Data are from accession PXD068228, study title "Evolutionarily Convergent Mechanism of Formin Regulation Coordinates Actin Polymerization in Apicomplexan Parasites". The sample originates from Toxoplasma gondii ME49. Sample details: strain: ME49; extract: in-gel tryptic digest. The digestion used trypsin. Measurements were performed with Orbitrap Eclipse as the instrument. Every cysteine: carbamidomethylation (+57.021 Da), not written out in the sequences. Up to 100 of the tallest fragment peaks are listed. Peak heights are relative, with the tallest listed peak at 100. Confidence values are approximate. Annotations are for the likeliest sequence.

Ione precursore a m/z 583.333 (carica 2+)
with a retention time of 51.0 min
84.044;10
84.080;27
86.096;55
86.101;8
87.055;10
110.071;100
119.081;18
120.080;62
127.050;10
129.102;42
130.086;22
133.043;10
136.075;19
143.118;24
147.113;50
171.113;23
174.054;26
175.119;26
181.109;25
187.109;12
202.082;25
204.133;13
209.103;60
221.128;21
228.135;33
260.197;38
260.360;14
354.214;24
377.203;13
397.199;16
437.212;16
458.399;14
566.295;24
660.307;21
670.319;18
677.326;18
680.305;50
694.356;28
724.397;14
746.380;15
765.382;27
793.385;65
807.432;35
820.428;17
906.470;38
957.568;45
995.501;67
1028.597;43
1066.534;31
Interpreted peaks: y1 +K = 147.113 | y2 +L = 260.197 | y8 = 957.568 | y9 +A = 1028.597 | b2 +HA = 209.103 | b4 +LD = 437.212 | b6 +EN = 680.305 | b7 +L = 793.385 | b7²⁺ = 397.199 | b8 +L = 906.470 | y1-H2O = 129.102 | y1-NH3 = 130.086 | a2 = 181.109 | int(NL) = 228.135 | immonium E-H2O = 84.044 | immonium K-NH3 = 84.080 | immonium L/I = 86.096 | immonium N = 87.055 | immonium H = 110.071
Best match: HALDENLLLK 0.99
PTMs: none | Theoretical neutral mass: 1164.6503 Da | Intensity explained: 52% | Source protein: Dual specificity phosphatase, catalytic domain-containing protein (TGME49_221590, A0A125YN05) | Position in protein: 152-161 | Taxon: Toxoplasma gondii